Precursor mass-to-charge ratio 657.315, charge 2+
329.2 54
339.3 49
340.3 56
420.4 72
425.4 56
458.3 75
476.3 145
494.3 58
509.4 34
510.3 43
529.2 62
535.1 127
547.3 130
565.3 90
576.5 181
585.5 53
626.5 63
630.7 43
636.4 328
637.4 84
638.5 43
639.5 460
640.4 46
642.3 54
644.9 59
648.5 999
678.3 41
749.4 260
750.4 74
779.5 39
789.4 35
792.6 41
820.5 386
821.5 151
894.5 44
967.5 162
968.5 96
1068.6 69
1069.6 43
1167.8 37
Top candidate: SGTTFAITDGTDK [99%]
Modified residues: none
Chemical formula: C55H88N14O23
Bonds covered: 8 of 12
Neutral mass: 1312.615 Da
Identified fragments:
- b4-18, 329.2
- y4, 420.4
- b5-18, 476.3
- b5, 494.3
- y10^2+ or y5, 535.1
- b6-18, 547.3
- b6, 565.3
- y11-18^2+, 576.5
- y11^2+, 585.5
- y6, 636.4
- y6 iso1, 637.4
- prec-18^2+, 648.5
- b7, 678.3
- y7, 749.4
- y7 iso1, 750.4
- b8, 779.5
- y8, 820.5
- y8 iso1, 821.5
- b9, 894.5
- y9, 967.5
- y9 iso1, 968.5
- y10, 1068.6
- y10 iso1, 1069.6

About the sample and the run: Species in the dataset: Bathymodiolus thermophilus and Bathymodiolus azoricus. Recorded for this sample: material: gill tissue. Digestion: trypsin. Fragment masses are of low resolution, good to about 0.5 m/z.